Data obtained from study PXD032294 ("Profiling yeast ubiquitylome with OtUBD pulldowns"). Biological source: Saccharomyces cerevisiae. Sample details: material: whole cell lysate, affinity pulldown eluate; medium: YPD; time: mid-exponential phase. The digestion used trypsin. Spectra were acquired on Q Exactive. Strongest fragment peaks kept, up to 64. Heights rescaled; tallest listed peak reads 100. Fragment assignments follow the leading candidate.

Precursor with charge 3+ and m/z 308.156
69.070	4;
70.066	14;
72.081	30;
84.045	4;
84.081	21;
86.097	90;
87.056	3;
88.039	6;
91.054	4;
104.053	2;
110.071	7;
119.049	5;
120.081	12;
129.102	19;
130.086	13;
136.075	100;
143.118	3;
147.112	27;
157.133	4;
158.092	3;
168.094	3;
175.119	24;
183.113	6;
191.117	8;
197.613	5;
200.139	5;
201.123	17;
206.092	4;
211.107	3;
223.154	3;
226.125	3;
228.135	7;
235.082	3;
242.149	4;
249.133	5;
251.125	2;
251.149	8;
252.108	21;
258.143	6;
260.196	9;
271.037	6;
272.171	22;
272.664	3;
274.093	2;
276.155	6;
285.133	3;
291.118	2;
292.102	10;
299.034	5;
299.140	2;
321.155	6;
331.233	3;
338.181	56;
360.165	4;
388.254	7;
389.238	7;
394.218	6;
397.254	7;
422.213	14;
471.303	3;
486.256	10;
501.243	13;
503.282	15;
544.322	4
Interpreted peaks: 175.119 y1 | 338.181 y2 | 501.243 y3 | 251.125 y3++ | 252.108 b2 | 422.213 b4 | 158.092 y1-NH3 | 321.155 y2-NH3 | 235.082 b2-NH3 | 291.118 b3-H2O | 292.102 b3-NH3 | 87.056 a1 | 394.218 a4 | 86.097 imm(L/I) | 110.071 imm(H) | 136.075 imm(Y)
Top candidate: NHGLYYR - strong
Elemental formula: C42H59N13O11; Matched intensity: 49%; Measured neutral mass: 921.446 Da; Stretches of unproven order: N1-H2, G3-L4